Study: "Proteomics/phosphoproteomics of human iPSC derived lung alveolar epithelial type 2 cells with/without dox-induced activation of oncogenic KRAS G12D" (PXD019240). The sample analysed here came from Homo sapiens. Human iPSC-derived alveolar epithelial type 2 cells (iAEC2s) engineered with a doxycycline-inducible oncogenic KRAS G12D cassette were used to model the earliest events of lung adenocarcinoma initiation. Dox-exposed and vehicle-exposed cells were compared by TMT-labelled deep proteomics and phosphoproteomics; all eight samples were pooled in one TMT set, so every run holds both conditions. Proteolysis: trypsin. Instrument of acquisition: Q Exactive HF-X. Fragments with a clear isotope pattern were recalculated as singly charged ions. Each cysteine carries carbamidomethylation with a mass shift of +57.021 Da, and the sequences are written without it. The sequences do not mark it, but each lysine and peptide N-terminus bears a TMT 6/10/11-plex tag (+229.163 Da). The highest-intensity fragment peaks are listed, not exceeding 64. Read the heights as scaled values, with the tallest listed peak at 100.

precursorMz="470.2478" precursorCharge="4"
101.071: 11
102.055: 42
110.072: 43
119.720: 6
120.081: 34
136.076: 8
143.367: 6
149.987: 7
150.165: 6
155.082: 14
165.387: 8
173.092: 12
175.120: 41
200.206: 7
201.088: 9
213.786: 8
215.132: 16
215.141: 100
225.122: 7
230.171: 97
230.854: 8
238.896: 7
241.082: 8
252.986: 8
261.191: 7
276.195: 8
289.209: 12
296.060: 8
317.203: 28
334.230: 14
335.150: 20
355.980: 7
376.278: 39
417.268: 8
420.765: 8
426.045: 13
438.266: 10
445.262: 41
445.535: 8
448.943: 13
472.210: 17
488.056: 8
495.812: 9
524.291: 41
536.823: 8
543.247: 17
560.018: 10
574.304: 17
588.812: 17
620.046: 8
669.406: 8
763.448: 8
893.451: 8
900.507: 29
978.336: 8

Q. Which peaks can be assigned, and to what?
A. 175.12 [y1], 335.15 [y2], 472.21 [y3], 543.25 [y4], 900.51 [y5], 524.29 [y6++], 588.81 [y7++], 317.20 [b1], 445.26 [b2], 574.30 [b3], 289.21 [a1], 417.27 [a2], 101.07 [imm Q], 102.06 [imm E], 110.07 [imm H], 120.08 [imm F], 230.17 [whole tag]

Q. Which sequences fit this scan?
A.
#1 SQEQEFKAHCR 99%

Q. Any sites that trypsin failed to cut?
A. Count: 1. Location: after K7.

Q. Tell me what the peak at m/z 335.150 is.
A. At m/z 335.150: y2, corresponding to the last 2 residues (CR), charge 1+.

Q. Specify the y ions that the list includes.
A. y1, y2, y3, y4, y5, y6 and y7.

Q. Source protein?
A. Coiled-coil domain-containing protein 93 (CCDC93, Q567U6), residues 398 to 408.